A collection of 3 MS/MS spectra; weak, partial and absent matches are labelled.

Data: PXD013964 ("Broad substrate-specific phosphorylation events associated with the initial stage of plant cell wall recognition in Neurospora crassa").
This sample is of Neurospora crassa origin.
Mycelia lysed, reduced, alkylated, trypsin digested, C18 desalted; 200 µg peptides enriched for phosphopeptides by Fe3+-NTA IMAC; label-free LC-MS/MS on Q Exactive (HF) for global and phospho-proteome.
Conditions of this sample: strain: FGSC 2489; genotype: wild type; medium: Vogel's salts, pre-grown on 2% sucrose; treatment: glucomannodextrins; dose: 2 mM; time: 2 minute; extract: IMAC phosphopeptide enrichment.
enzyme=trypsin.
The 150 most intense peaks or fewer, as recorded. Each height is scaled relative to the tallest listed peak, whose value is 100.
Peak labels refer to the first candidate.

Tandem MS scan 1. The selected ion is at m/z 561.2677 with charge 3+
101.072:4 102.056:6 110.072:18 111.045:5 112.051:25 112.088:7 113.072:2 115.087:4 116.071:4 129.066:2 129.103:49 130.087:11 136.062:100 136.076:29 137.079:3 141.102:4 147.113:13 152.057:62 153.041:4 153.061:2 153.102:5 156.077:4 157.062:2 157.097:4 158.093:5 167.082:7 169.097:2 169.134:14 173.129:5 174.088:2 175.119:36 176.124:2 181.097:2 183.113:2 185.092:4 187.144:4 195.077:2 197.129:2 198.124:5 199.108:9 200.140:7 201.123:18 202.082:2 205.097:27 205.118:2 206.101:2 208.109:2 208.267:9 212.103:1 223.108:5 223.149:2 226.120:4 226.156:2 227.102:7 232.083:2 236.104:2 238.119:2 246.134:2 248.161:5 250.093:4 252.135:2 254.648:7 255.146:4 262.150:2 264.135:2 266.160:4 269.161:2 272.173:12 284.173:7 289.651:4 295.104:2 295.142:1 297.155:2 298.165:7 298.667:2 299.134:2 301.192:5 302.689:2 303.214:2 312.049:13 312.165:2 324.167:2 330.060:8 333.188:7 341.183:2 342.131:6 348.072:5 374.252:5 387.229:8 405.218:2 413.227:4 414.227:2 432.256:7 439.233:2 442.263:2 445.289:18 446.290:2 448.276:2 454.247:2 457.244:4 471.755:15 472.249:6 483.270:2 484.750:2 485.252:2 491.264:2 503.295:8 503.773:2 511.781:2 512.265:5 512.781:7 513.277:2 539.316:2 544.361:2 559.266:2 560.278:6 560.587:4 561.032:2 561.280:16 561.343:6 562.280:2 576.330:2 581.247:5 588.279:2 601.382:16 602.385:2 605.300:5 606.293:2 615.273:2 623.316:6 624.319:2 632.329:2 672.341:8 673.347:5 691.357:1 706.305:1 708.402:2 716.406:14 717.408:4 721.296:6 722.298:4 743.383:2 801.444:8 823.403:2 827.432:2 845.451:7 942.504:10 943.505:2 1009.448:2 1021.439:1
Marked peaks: 175.12 (y1 +R), 303.21 (y2 +K), 374.25 (y3 +A), 445.29 (y4 +A), 223.15 (y4^2), 544.36 (y5 +V), 601.38 (y6 +G), 716.41 (y7 +D), 845.45 (y8 +E), 942.50 (y9 +P), 471.76 (y9^2), 200.14 (b2 +KA), 158.09 (y1-17), 827.43 (y8-18), 183.11 (b2-17), 457.24 (b5-98), 721.30 (b7-18), 102.06 (immonium E), 112.09 (immonium R-17), 176.12 (y1 isotope), 446.29 (y4 isotope), 602.39 (y6 isotope), 717.41 (y7 isotope), 722.30 (b7-18 isotope), 943.51 (y9 isotope)
Putative IDs:
1. KATSS(ph)PSPEDGVAAKR at M+1, about even, 40%
2. KAT(ph)SSPSPEDGVAAKR at M+1, less likely, 25%
3. KATS(ph)SPSPEDGVAAKR at M+1, less likely, 20%
4. KATSSPS(ph)PEDGVAAKR at M+1, less likely, 15%
Same sequence; the site is what is uncertain.
Source protein: Pinin/SDK/MemA protein domain-containing protein (NCU00349, Q7RZL6); Location: 18-33

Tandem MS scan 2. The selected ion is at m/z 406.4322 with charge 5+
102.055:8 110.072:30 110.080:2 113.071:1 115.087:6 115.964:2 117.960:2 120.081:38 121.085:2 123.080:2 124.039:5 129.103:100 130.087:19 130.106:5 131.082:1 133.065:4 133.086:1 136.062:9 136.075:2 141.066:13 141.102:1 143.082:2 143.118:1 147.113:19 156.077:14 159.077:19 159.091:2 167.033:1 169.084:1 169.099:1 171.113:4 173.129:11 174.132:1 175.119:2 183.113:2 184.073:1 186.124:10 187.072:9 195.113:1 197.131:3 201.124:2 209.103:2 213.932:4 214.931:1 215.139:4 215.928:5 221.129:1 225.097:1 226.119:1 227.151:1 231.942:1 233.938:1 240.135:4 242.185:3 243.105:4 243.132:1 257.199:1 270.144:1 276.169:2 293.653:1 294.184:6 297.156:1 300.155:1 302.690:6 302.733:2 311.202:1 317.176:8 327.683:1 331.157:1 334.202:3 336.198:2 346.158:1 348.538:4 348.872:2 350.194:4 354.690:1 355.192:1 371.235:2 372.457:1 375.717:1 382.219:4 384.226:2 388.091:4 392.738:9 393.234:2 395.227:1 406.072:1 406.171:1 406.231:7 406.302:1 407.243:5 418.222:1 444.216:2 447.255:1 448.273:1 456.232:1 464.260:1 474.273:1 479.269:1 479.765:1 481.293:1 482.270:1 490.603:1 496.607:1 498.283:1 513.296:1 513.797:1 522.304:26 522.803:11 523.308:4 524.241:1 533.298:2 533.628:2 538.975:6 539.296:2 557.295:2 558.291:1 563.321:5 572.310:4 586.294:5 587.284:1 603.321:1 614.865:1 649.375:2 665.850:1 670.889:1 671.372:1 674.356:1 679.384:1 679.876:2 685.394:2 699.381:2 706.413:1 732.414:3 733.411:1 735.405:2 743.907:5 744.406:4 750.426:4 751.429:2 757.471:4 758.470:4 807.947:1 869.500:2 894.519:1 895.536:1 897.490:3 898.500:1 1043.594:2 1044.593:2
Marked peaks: 147.11 (y1 +K), 294.18 (y2 +F), 395.23 (y3 +T), 563.32 (y5 +PA), 1043.59 (y9), 522.30 (y9^2), 348.54 (y9^3), 614.87 (y11^2 +GK), 679.38 (y12^2 +E), 743.91 (y13^2 +E), 807.95 (y14^2 +K), 538.98 (y14^3), 171.11 (b2 +LG), 300.16 (b3 +E), 129.10 (y1-18), 130.09 (y1-17), 276.17 (y2-18), 513.30 (y9-18^2), 143.12 (a2), 406.23 (precursor^5), 270.14 (int PAT), 382.22 (int PQR), 649.38 (int PQRVPA), 102.06 (immonium E), 120.08 (immonium F), 121.09 (immonium F isotope), 130.11 (y1-18 isotope), 348.87 (y9^3 isotope), 513.80 (y9-18^2 isotope), 522.80 (y9^2 isotope), 523.31 (y9^2 2nd isotope), 744.41 (y13^2 isotope), 1044.59 (y9 isotope)
Putative IDs:
1. LGEIKEEGKPQRVPATFK at M+1, almost certain, 99%
Chemical formula: C91H151N25O27; Source protein: 60S ribosomal protein L4-A (NCU03757, Q1K7B7); Location: 339-356

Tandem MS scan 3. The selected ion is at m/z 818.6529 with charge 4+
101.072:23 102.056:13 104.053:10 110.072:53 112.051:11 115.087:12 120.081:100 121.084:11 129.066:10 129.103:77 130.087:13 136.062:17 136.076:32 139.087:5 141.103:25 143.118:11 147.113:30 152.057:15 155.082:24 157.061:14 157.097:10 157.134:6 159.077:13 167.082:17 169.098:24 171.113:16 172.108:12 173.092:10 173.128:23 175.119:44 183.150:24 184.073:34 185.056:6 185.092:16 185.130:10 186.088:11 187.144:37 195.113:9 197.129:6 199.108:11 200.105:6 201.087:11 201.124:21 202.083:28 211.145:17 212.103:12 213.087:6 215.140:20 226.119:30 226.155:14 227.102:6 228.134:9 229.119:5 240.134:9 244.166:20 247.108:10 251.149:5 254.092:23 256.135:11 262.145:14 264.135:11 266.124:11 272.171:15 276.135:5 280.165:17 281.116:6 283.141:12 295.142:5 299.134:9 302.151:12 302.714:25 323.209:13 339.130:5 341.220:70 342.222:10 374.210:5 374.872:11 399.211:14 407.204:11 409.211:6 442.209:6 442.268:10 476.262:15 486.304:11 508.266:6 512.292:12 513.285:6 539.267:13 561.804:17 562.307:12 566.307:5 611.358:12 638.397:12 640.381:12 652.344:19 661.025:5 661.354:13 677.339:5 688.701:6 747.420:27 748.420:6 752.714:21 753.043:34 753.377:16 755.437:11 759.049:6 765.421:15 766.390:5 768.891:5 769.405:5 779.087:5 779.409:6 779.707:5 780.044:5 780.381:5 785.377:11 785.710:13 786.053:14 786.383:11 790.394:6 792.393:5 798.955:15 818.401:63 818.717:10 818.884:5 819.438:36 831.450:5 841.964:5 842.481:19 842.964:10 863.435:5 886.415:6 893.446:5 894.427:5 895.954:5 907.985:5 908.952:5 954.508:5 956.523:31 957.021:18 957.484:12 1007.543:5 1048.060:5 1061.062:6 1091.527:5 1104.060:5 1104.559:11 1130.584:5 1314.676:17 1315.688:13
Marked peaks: 147.11 (y1 +K), 244.17 (y2 +P), 341.22 (y3 +P), 171.11 (y3^2), 442.27 (y4 +T), 747.42 (y7 +PAH), 374.21 (y7^2), 1130.58 (y11), 1314.68 (y13 +PS), 790.39 (y15^2 +HQ), 1104.06 (y22^2), 202.08 (b2 +SN), 299.13 (b3 +P), 129.10 (y1-18), 130.09 (y1-17), 226.16 (y2-18), 323.21 (y3-18), 831.45 (y8-17), 508.27 (y10-18^2), 184.07 (b2-18), 185.06 (b2-17), 339.13 (b4-17), 818.40 (precursor^4), 276.14 (int GFA), 283.14 (int PGQ), 302.15 (int PGF), 407.20 (int TPAH), 476.26 (int PLHQ), 101.07 (immonium Q), 110.07 (immonium H), 120.08 (immonium F), 121.08 (immonium F isotope), 342.22 (y3 isotope), 748.42 (y7 isotope), 1104.56 (y22^2 isotope), 1315.69 (y13 isotope)
Putative IDs:
1. SNPGFAS(ph)PLLSGTATPLHQPSPGQTPAHTPPK at M+1, about even, 60%
2. SNPGFASPLLSGTAT(ph)PLHQPSPGQTPAHTPPK at M+1, less likely, 15%
3. SNPGFASPLLS(ph)GTATPLHQPSPGQTPAHTPPK at M+1, less likely, 5%
Same sequence; the site is what is uncertain.